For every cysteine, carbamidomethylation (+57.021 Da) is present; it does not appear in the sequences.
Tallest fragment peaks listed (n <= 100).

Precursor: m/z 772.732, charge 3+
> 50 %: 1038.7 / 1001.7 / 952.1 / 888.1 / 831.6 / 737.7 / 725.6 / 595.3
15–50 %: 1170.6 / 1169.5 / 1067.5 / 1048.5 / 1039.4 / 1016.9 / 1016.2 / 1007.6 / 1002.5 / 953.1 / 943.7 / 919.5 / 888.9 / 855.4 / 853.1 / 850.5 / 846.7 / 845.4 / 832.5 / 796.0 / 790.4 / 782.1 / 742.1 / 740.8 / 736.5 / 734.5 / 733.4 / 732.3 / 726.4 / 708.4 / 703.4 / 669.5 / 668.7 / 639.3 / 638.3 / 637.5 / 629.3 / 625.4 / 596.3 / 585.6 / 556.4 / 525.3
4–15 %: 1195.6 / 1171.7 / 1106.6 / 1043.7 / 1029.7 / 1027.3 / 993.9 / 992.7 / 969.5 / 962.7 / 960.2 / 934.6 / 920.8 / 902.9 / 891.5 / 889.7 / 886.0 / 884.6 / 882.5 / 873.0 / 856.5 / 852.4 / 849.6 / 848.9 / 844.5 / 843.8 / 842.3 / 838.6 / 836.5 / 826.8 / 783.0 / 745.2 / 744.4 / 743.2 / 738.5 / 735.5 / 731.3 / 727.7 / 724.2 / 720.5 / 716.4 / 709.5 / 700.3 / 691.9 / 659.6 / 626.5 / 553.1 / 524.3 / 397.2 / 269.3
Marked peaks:
y3	397.2
y5	595.3
y6	708.4
y7	845.4
y10^2+	625.4
y12^2+	725.6
y13^2+	782.1
y14^2+	831.6
y15^2+	888.1
y16^2+	952.1
y17^2+	1001.7
b9	1067.5
b5-17	638.3
b7-17	850.5
b13-18^2+	796.0
b4-17 or b9-18^2+	525.3
b12^2+ or b6-18	736.5
y5 M+1	596.3
b5-17 M+1	639.3
y6 M+1	709.5
Sequences that fit:
1. QWVQLVILSCEDHLPTESR(+6) (99%)
Modified residues: a heavy SILAC label on R19
Elemental formula: C95[13C]6H160N28O32S
Matched intensity: 38%
Cleavages seen: 11 of 18
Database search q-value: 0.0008
Measured neutral mass: 2315.174 Da

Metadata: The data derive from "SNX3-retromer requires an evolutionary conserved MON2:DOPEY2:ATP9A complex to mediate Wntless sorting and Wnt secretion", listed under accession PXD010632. This one is from Homo sapiens. The sample: strain: RPE-1; material: cell lysate; extract: GFP nanotrap immunoprecipitation; silac channels: GFP (light), GFP-SNX3 (medium), GFP-SNX12 (heavy). Proteins were proteolysed with trypsin. The spectra come from LTQ Orbitrap Velos, and fragmentation was by CID. Low-resolution MS/MS; allow 0.5 m/z on fragment masses.